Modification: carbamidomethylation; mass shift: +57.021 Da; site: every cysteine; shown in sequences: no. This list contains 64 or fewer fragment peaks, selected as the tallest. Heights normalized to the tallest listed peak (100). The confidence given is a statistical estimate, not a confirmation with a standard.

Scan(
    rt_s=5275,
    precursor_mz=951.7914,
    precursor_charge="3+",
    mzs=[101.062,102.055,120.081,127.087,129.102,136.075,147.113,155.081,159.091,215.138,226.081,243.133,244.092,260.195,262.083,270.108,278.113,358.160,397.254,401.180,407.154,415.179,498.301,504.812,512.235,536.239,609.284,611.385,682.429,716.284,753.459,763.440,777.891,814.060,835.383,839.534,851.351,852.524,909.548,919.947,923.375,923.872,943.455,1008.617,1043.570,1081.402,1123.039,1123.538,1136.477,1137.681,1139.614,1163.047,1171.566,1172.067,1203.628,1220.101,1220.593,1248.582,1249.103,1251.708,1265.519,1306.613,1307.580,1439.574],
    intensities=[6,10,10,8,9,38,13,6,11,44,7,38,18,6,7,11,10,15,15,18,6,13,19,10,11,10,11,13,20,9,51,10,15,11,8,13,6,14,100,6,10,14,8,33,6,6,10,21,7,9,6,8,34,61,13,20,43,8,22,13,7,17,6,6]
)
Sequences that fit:
1. LEDGPPPEDWESSYNEVGVAALTHLK, 0.99
Mods: none
Monoisotopic mass: 2852.3505 Da
Explained intensity: 77%
Bond coverage: 20 of 25
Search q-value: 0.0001
Neutral mass: 2852.352 Da
Order not fixed by the main ion series: L1-E2, P7-E8, D9-W10, N15-E16
Peak annotations: [(147.11, "y1"), (260.20, "y2"), (397.25, "y3"), (498.30, "y4"), (611.39, "y5"), (682.43, "y6"), (753.46, "y7"), (852.52, "y8"), (909.55, "y9"), (1008.62, "y10"), (504.81, "y10^2+"), (1251.71, "y12"), (1123.04, "y20^2+"), (1171.57, "y21^2+"), (1220.10, "y22^2+"), (243.13, "b2"), (358.16, "b3"), (415.18, "b4"), (512.24, "b5"), (609.28, "b6"), (835.38, "b8"), (1136.48, "b10"), (1265.52, "b11"), (1439.57, "b13"), (129.10, "y1-H2O"), (1163.05, "y21-NH3^2+"), (215.14, "a2"), (127.09, "int(GP-CO)"), (155.08, "int(GP)"), (226.08, "int(NE-H2O)"), (244.09, "int(NE)"), (270.11, "int(DGP)"), (278.11, "int(YN)"), (407.15, "int(YNE)"), (102.06, "imm(E)"), (136.08, "imm(Y)"), (159.09, "imm(W)"), (1123.54, "y20^2+ iso1"), (1172.07, "y21^2+ iso1"), (1220.59, "y22^2+ iso1")]

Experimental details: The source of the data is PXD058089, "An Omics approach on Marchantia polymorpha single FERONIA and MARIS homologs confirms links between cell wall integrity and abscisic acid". The sample was taken from Marchantia polymorpha. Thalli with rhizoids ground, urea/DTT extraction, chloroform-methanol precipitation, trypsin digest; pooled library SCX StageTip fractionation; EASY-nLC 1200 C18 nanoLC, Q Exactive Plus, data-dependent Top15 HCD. Sample conditions: run type: fraction series; material: thallus with rhizoids; pooled conditions: Tak-1, Tak-2, Mpfer-1, Mpmri-1; extract: strong cation exchange fractionation; fraction: SCX fraction 7. Digestion was done with trypsin. Setup: Q Exactive Plus, HCD.